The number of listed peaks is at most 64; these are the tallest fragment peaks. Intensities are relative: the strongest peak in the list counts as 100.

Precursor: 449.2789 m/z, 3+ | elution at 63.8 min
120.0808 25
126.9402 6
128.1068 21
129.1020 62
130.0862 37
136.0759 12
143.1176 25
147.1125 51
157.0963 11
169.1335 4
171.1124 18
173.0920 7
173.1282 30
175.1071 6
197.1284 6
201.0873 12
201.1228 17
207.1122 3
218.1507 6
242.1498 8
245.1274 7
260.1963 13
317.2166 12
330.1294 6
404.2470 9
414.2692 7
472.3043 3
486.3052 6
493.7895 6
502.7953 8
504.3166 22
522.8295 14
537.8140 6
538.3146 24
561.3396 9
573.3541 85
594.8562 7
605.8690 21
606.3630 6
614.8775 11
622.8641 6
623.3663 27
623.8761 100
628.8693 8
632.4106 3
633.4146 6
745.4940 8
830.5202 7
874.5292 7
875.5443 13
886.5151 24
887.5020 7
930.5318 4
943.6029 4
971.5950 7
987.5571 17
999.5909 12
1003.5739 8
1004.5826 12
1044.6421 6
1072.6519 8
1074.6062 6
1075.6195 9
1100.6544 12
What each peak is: 147.11 (y1 +K); 260.20 (y2 +I); 317.22 (y3 +G); 561.34 (y5 +PF); 830.52 (y7 +RL); 943.60 (y8 +I); 472.30 (y8 2+); 1044.64 (y9 +T); 522.83 (y9 2+); 573.35 (y10 2+ +T); 623.88 (y11 2+ +T); 201.12 (b2 +VT); 129.10 (y1-H2O); 130.09 (y1-NH3); 614.88 (y11-H2O 2+); 173.13 (a2); 143.12 (internal GI-CO); 171.11 (internal GI); 245.13 (internal PF); 120.08 (Imm-F)
Interpretation: VTTTIRLPFGIK
P(correct): 99%
Modifications: none
Formula: C63H108N16O16
Mass error: +1.4 ppm
Explained intensity: 55%
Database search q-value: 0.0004
Neutral mass: 1344.815 Da
Order not shown by the fragments: R6-L7, P8-F9

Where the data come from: Proteins were subjected to digestion with trypsin. Fragmentation method: HCD.